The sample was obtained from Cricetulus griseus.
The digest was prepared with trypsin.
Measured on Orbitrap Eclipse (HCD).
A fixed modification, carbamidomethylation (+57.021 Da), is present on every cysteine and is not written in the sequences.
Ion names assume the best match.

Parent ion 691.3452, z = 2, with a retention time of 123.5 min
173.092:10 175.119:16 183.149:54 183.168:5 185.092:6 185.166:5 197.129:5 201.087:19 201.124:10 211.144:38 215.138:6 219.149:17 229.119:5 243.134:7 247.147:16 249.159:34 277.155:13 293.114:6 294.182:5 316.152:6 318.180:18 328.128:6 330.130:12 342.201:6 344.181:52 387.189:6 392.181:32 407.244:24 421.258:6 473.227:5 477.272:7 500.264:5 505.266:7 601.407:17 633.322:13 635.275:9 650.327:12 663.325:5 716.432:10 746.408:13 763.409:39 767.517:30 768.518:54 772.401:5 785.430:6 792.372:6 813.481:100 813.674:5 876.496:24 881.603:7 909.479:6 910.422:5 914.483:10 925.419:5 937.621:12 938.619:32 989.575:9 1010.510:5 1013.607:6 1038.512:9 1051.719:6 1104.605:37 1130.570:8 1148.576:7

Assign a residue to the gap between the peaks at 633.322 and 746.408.
The two peaks differ by 113.086; this matches leucine or isoleucine (L/I), residue mass 113.084.

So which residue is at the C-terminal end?
Aspartate [D].

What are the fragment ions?
219.149  a2
229.119  y2-H2O
247.147  b2
318.180  b3
344.181  y3
473.227  y4
633.322  b6
746.408  b7
909.479  b8
1038.512  b9

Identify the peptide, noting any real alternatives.
FVAISDLYEPID - 99%

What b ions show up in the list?
b2, b3, b6, b7, b8 and b9.

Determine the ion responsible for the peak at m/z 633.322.
mz=633.322; ion=b6; description=the first 6 residues (FVAISD), charge 1+